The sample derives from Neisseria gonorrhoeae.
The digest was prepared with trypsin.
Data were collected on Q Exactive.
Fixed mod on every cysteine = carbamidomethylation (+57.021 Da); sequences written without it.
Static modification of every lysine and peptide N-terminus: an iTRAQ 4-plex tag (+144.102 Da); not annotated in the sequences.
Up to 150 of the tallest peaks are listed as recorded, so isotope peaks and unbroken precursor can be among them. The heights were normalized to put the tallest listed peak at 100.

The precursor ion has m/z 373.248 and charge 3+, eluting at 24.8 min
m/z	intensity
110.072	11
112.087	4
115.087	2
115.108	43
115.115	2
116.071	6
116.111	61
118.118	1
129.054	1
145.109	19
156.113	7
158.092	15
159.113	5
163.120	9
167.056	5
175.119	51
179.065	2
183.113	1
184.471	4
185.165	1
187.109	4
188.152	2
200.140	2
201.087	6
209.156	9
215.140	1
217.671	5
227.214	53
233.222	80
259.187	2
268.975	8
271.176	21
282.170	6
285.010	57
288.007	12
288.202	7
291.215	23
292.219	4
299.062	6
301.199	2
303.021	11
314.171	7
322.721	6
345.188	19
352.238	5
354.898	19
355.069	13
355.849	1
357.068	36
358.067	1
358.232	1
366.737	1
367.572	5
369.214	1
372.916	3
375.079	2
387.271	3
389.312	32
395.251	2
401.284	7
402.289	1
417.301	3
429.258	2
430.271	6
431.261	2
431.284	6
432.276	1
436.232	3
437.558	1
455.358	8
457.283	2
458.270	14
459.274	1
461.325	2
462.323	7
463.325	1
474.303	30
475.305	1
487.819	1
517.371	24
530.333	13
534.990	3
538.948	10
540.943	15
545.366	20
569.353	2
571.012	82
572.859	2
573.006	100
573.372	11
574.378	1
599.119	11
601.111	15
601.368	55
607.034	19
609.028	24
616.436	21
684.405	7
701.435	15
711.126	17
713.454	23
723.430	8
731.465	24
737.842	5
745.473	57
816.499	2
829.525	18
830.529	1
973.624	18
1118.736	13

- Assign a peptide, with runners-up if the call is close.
  - KQVSVLR: very high, 99%

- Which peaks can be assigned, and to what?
  112.087 [Imm-R-NH3]; 115.108 [reporter]; 115.115 [reporter]; 116.111 [reporter]; 145.109 [whole tag]; 158.092 [y1-NH3]; 175.119 [y1]; 209.156 [b1^2+]; 271.176 [y2-NH3]; 288.202 [y2]; 322.721 [b3^2+]; 367.572 [p-NH3^3+]; 387.271 [y3]; 389.312 [a1]; 417.301 [b1]; 474.303 [y4]; 475.305 [y4 M+1]; 517.371 [a2]; 545.366 [b2]; 573.372 [y5]; 574.378 [y5 M+1]; 616.436 [a3]; 684.405 [y6-NH3]; 701.435 [y6]; 713.454 [b4-H2O]; 731.465 [b4]

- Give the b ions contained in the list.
  b1, b2, b3 and b4.

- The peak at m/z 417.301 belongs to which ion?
  The peak at m/z 417.301 is assigned to b1, which represents the first residue (K), charge 1+.

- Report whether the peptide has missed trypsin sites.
  Missed sites: 1, after K1.

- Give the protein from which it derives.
  2-oxoglutarate dehydrogenase E1 component (sucA, A0AB74ERB0), residues 115 to 121.